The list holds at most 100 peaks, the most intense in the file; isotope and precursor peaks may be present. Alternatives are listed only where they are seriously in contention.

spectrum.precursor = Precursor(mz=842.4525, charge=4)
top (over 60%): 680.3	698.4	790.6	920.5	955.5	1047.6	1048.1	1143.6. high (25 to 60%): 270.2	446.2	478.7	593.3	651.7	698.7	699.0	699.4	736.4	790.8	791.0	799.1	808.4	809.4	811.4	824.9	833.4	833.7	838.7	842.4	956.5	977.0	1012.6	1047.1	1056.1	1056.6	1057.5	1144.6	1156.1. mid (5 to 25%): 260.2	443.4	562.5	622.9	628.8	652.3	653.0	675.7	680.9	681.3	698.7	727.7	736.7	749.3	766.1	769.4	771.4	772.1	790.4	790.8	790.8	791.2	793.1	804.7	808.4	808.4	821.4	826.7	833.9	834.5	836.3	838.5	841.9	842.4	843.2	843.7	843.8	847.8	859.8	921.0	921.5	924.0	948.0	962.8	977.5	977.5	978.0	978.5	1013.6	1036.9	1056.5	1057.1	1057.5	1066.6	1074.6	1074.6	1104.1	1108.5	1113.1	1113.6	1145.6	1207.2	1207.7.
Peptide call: VVAPPERKYSVWIGGSILASLSTFQSM(ox)WIK
Confidence: near certain, 99%
Cleavages seen: 13 of 29 | Protein match: Actin (O65204) | Order not shown by the fragments: V1-A3, P4-R7, K8-I17, S26-M27, I29-K30
Ion assignments: y2 = 260.2, b3 = 270.2, y3 = 446.2, y4 or b6 = 593.3, y5 = 680.3, b7 = 749.3, y6 = 808.4, b17(2+) = 920.5, y7 = 955.5, y7 isotope = 956.5, b18(2+) = 977.0, b19(2+) = 1012.6, b20-H2O(2+) = 1047.1, b20(2+) = 1056.1, y8 = 1056.6, y9 = 1143.6, y9 isotope = 1144.6, b22(2+) = 1156.1

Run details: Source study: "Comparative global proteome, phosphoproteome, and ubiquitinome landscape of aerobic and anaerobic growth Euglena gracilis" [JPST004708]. The origin of the sample is Euglena gracilis. Conditions of this sample: strain: NIES-48; material: cells; treatment: anaerobic (sealed, dark, no shaking, 2 days); medium: nitrogen-free modified Cramer-Myers medium pH 3.5; extract: K-epsilon-GG ubiquitin remnant peptide enrichment; method: timsTOF HT, 60 min gradient, DDA. Proteins were digested with trypsin. Expect fragment mass errors of up to 0.5 m/z.